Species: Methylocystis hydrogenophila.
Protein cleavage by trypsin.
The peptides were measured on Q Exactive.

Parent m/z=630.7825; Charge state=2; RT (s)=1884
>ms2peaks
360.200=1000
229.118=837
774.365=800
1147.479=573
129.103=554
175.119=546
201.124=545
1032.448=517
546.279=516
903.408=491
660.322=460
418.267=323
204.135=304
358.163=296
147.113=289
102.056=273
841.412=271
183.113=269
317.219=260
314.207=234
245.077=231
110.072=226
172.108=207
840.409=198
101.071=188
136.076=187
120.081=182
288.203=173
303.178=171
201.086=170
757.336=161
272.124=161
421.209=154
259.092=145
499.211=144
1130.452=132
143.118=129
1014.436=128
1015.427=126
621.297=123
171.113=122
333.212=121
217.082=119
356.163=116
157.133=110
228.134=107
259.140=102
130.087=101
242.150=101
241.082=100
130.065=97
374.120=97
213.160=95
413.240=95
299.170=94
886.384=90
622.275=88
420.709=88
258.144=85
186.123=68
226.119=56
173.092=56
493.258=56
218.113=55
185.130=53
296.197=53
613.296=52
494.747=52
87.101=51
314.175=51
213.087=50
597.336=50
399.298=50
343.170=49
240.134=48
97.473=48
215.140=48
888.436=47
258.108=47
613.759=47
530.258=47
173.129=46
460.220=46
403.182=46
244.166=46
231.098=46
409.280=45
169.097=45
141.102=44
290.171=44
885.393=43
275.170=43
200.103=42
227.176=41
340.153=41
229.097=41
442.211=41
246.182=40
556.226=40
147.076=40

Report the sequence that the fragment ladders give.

At charge 2+, a precursor m/z of 630.7825 gives a neutral mass of 1259.550 Da.

y ions read from the C-terminal end; the starting point is water plus a proton (19.018):
y1 175.119: +156.101 = R
y2 303.178: +128.059 = Q
y3 360.200: +57.022 = G
y4 546.279: +186.079 = W
y5 660.322: +114.043 = N
y6 774.365: +114.043 = N
y7 903.408: +129.043 = E
y8 1032.448: +129.040 = E
y9 1147.479: +115.031 = D
Whole peptide (MH+) minus the last y ion: 113.08 = L/I

We read the b series from the N-terminus, starting from a proton (1.007):
b2 229.118: +228.111 = tentatively D + L/I, or E + V, or M + P, order unknown
b3 358.163: +129.045 = E

matched_peptide = LDEENNWGQR; calculated_mass = 1259.553 Da. Note that the steps do not separate L from I.

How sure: confident
Fragment ions: 101.071 imm(Q), 102.056 imm(E), 175.119 y1, 201.124 a2, 217.082 internal DE-CO, 229.118 b2, 231.098 internal EE-CO, 241.082 internal EE-H2O, 245.077 internal DE, 259.092 internal EE, 303.178 y2, 340.153 b3-H2O, 343.170 y3-NH3, 358.163 b3, 360.200 y3, 374.120 internal DEE, 546.279 y4, 622.275 parent-NH3(2+), 660.322 y5, 757.336 y6-NH3, 774.365 y6, 885.393 y7-H2O, 886.384 y7-NH3, 903.408 y7, 1014.436 y8-H2O, 1015.427 y8-NH3, 1032.448 y8, 1130.452 y9-NH3, 1147.479 y9